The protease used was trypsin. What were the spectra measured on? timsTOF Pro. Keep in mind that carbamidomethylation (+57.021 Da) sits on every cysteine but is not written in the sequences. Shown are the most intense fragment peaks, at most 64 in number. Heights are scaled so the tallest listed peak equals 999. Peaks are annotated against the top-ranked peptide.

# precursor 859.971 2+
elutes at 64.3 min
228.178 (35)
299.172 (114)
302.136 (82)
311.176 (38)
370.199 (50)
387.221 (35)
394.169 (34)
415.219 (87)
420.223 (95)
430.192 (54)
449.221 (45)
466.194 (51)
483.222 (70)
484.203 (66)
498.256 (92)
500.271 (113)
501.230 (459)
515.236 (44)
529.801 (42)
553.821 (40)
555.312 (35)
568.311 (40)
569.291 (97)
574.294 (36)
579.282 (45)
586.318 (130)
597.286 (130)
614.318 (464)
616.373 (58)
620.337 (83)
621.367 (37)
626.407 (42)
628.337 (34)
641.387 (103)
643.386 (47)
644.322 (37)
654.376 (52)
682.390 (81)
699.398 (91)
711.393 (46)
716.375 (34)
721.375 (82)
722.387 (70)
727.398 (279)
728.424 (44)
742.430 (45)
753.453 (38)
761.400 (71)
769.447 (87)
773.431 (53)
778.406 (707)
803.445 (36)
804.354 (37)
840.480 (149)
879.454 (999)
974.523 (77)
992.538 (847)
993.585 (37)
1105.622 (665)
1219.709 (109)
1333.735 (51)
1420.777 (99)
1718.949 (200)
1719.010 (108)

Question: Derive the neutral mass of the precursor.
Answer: 1717.927 Da. Working: subtract the proton mass 1.00728 from the m/z, then multiply by 2.

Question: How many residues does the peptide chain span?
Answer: Peptide length = 17 residues.

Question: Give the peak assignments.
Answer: 420.22 -> y4, 620.34 -> y6 +SL, 778.41 -> y8 +GT, 879.45 -> y9 +T, 992.54 -> y10 +I, 1105.62 -> y11 +I, 1333.74 -> y13 +DI, 1420.78 -> y14 +S, 299.17 -> b3 +AQV, 501.23 -> b5 +SD, 614.32 -> b6 +I, 727.40 -> b7 +I, 840.48 -> b8 +I, 974.52 -> y10-H2O, 483.22 -> b5-H2O, 484.20 -> b5-NH3, 597.29 -> b6-NH3, 586.32 -> a6, 302.14 -> internal VSD, 415.22 -> internal VSDI, 430.19 -> internal QVSD

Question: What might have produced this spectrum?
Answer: AQVSDIIITGTSLSASR
Estimated probability: 0.99

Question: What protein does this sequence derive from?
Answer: Deoxyribonuclease TATDN1 (BJG266_LOCUS11137, A0A814KTB6, Adineta steineri), residues 39 to 55; the same sequence is also encoded elsewhere (other genes: 2).

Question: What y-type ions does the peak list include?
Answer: y4, y6, y8, y9, y10, y11, y13 and y14.

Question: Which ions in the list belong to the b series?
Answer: b3, b5, b6, b7 and b8.